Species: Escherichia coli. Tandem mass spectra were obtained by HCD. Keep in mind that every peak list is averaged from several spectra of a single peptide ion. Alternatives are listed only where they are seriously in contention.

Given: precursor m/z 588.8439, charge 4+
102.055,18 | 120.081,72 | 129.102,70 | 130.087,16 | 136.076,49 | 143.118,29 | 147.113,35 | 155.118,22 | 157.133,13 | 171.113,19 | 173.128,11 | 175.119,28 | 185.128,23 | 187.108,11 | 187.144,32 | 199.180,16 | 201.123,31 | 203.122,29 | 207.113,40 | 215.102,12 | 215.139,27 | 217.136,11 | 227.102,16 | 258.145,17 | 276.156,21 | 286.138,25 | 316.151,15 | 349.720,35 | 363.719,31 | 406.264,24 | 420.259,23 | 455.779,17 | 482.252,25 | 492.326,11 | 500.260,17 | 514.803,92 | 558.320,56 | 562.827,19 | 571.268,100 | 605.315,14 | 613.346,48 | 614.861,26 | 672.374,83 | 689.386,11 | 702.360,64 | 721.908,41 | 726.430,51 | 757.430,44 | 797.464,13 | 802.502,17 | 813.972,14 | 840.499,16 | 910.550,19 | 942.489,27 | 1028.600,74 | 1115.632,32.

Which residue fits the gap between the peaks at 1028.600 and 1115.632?
They sit 87.032 apart, and that matches serine (S) (residue mass 87.032).

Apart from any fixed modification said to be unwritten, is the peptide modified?
No modification to report.

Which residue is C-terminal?
Lysine [K].

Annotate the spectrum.
147.113 y1 +K
276.156 y2 +E
802.502 y7
1028.600 y9 +PE
514.803 y9^2
1115.632 y10 +S
558.320 y10^2
614.861 y11^2 +L
672.374 y12^2 +D
721.908 y13^2 +V
757.430 y14^2 +A
813.972 y15^2 +I
500.260 b4
613.346 b5 +I
726.430 b6 +L
363.719 b6^2
420.259 b7^2 +I
910.550 b8 +A
455.779 b8^2
562.827 b10^2 +VD
129.102 y1-H2O
130.087 y1-NH3
258.145 y2-H2O
482.252 b4-H2O
207.113 a2
143.118 internal-AV-CO
157.133 internal-IA-CO
171.113 internal-AV
173.128 internal-LS-CO
185.128 internal-IA
187.108 internal-VD-CO
201.123 internal-LS
215.102 internal-VD
227.102 internal-PE
286.138 internal-AVD
316.151 internal-DLS
492.326 internal-KHIL
102.055 Imm-E
136.076 Imm-Y

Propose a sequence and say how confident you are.
AYKHILIAVDLSPESKVLVEK
Confidence: almost certain

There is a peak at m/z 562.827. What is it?
The peak at m/z 562.827 comes from b10^2, that is, the first 10 residues (AYKHILIAVD), charge 2+.

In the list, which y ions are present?
y1, y2, y7, y9, y10, y11, y12, y13, y14 and y15.